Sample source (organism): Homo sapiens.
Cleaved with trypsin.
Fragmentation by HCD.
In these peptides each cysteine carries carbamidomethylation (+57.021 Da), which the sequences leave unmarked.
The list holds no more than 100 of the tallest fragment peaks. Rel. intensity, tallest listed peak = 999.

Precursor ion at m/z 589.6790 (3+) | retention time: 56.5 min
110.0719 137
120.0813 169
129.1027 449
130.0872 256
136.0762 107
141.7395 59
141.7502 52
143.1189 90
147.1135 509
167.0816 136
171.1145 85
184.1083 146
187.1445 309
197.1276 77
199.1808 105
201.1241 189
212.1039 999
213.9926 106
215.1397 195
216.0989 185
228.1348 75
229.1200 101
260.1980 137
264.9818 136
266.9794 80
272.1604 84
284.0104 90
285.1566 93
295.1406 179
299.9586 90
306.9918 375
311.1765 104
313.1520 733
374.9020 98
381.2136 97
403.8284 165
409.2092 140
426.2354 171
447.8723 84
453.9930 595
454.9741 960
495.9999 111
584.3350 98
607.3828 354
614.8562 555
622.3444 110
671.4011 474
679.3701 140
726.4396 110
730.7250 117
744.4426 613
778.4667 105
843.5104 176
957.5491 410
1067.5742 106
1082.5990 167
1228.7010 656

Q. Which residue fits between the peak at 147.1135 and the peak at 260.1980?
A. Taking the difference yields 113.0845, in agreement with leucine or isoleucine (L/I), residue mass 113.0841.

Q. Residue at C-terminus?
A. Lysine, written K.

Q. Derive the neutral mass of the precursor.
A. It comes to 1766.015 Da, via (m/z − 1.00728) × 3.

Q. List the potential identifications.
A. PNTLIGTLNVHTVFLK
Match probability: 0.99

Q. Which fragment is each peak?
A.
110.0719 imm. H
120.0813 imm. F
129.1027 y1-H2O
130.0872 y1-NH3
143.1189 IG-CO internal
147.1135 y1
171.1145 IG internal
184.1083 a2
187.1445 TL-CO internal
197.1276 TL-H2O internal
201.1241 TV internal
212.1039 b2
215.1397 TL internal
216.0989 NT internal
228.1348 LN internal
260.1980 y2
272.1604 IGT internal
285.1566 a3
295.1406 b3-H2O
313.1520 b3
409.2092 b4-NH3
426.2354 b4
607.3828 y5
614.8562 y11++
622.3444 b12-H2O++
671.4011 y12++
744.4426 y6
778.4667 y14++
843.5104 y7
957.5491 y8
1228.7010 y11